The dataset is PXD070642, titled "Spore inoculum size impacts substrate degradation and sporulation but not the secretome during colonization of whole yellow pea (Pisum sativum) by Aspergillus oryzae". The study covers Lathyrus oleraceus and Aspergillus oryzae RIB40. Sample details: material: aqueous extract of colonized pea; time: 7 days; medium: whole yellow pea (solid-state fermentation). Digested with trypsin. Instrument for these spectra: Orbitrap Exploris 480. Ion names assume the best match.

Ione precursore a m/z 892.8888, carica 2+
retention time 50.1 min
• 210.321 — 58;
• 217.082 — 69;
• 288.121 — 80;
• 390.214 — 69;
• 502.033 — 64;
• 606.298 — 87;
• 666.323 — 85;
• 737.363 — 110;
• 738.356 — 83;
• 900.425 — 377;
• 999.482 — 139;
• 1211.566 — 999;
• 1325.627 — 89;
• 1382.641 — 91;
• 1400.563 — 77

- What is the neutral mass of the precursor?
  1783.763 Da; that is (m/z − 1.00728) times 2.

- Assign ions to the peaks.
  390.214 = y3; 666.323 = y5; 737.363 = y6; 900.425 = y7; 999.482 = y8; 1211.566 = y10; 606.298 = y10++; 1325.627 = y11; 1382.641 = y12; 288.121 = b3; 217.082 = int TD

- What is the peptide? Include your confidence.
  DATDGNPDVYAEFNTR, probability 0.99